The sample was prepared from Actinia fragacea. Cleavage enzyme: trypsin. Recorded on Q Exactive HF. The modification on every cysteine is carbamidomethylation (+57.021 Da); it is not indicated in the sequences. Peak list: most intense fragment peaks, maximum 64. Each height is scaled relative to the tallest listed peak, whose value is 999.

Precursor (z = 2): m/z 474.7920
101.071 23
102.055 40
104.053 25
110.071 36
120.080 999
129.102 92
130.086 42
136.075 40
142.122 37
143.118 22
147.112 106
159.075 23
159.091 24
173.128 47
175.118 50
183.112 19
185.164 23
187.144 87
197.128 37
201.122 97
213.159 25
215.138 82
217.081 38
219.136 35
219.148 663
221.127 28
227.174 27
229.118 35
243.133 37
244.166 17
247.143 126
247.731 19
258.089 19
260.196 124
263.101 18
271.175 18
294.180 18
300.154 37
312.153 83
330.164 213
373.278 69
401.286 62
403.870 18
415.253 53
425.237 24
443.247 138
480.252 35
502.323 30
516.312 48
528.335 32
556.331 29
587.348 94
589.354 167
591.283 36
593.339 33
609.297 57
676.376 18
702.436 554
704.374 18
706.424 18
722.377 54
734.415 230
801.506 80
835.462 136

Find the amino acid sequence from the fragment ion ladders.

The neutral mass of the precursor (m/z 474.7920, 2+) is 947.569 Da.

y ladder from the C-terminus, baseline water + proton = 19.018:
y1 147.112: +128.094 = K
y2 260.196: +113.084 = L/I
y3 373.278: +113.082 = L/I
y4 502.323: +129.045 = E
y5 589.354: +87.031 = S
y6 702.436: +113.082 = L/I
y7 801.506: +99.070 = V
Last y ion to MH+: 147.07 = F

The matched peptide reads FVLSELLK and has a calculated mass of 947.569 Da. The ladders do not distinguish L from I.

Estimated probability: 99%
Peak annotations:
- 120.08: immonium F
- 219.15: a2
- 702.44: y6
- 330.16: int LSE
- 589.35: y5
- 443.25: int LSEL
- 247.14: b2
- 260.20: y2
- 147.11: y1
- 201.12: int LS
- 129.10: y1-H2O
- 312.15: int LSE-H2O
- 215.14: int EL-CO
- 801.51: y7
- 373.28: y3
- 173.13: int LS-CO
- 130.09: y1-NH3
- 102.06: immonium E
- 217.08: int SE
- 243.13: int EL
- 502.32: y4
- 227.17: int LL
- 213.16: int VL
- 185.16: int VL-CO
- 183.11: int LS-H2O